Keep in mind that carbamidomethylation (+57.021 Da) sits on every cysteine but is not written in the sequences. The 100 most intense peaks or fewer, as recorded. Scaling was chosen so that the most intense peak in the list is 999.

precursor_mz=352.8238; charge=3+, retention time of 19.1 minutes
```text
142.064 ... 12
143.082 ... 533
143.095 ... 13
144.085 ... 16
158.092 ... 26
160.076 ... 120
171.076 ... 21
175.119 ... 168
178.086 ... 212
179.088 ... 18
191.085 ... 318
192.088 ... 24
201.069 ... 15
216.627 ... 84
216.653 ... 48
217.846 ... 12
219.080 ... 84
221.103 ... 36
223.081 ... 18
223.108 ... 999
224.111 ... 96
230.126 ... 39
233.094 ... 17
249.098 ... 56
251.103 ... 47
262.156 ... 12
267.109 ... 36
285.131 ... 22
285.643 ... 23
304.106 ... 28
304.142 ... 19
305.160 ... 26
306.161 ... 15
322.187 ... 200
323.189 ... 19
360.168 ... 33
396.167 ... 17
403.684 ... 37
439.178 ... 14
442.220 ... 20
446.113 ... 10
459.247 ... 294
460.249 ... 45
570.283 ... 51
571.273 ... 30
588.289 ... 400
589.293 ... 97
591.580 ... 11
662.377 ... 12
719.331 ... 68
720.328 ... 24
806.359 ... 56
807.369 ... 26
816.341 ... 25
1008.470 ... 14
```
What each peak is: y1 +R 175.12 | y2 +F 322.19 | y3 +H 459.25 | y3 2+ 230.13 | y4 +E 588.29 | y5 +M 719.33 | y5 2+ 360.17 | y6 +S 806.36 | y6 2+ 403.68 | b2 +SY 251.10 | y1-NH3 158.09 | y2-NH3 305.16 | y3-NH3 442.22 | y4-H2O 570.28 | y4-H2O 2+ 285.64 | b2-H2O 233.09 | a2 223.11 | SM-CO internal 191.09 | SM-H2O internal 201.07 | SM internal 219.08 | EH-H2O internal 249.10 | EH internal 267.11 | SM-CO internal iso1 192.09 | a2 iso1 224.11 | y2 iso1 323.19 | y3 iso1 460.25 | y4 iso1 589.29 | y5 iso1 720.33 | y6 iso1 807.37
Candidate peptides:
1. SYSMEHFR [0.99]
Mods: none | Calculated mass: 1055.4495 Da | Precursor error: +0.1 ppm | Intensity explained: 71% | Cleavages seen: 6 of 7 | Organism: Bos taurus | Neutral mass: 1055.450 Da | Order not fixed by the main ion series: S1-Y2

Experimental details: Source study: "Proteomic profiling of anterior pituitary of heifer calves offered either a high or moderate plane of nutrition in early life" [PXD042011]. Sample: Bos taurus. Recorded for this sample: material: anterior pituitary; time: 21 weeks of age. The protease here was trypsin. Setup: Q Exactive HF, HCD.